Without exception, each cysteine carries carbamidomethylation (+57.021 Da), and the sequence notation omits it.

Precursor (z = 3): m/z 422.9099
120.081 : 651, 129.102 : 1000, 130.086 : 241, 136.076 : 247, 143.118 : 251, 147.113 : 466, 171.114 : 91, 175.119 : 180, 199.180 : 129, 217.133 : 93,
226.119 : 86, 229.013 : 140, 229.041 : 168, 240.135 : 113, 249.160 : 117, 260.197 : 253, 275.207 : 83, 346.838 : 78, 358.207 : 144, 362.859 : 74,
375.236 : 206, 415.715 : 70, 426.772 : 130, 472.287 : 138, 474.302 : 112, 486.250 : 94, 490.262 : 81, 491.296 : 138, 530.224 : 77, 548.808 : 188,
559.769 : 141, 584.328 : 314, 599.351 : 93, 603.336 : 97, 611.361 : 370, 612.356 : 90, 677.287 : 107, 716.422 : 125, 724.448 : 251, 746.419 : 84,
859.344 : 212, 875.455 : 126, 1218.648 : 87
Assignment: VADEKLHVTVR
Confidence in the match: 99%
Calculated mass: 1265.7092 Da
Error: -1.0 ppm
Bonds covered: 9 of 10
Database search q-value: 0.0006
Source protein: Protein kinase C alpha type (PRKCA, P17252)
Species: Homo sapiens
Peptide ends: one end was not made by the enzyme
Marked peaks: 175.119 = y1; 375.236 = y3; 474.302 = y4; 611.361 = y5; 724.448 = y6; 426.772 = y7²⁺; 491.296 = y8²⁺; 548.808 = y9²⁺; 584.328 = y10²⁺; 171.114 = b2; 358.207 = y3-NH3; 875.455 = b8-NH3; 143.118 = a2

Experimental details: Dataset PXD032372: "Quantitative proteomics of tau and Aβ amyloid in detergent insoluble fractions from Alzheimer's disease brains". The sample was sourced from Homo sapiens. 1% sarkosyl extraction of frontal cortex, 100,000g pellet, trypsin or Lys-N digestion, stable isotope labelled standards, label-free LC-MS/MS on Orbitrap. Recorded for this sample: material: frontal cortex; clinical group: Alzheimer's disease. The digestion used trypsin. Peptides were fragmented with HCD and the spectra were recorded on Orbitrap Eclipse.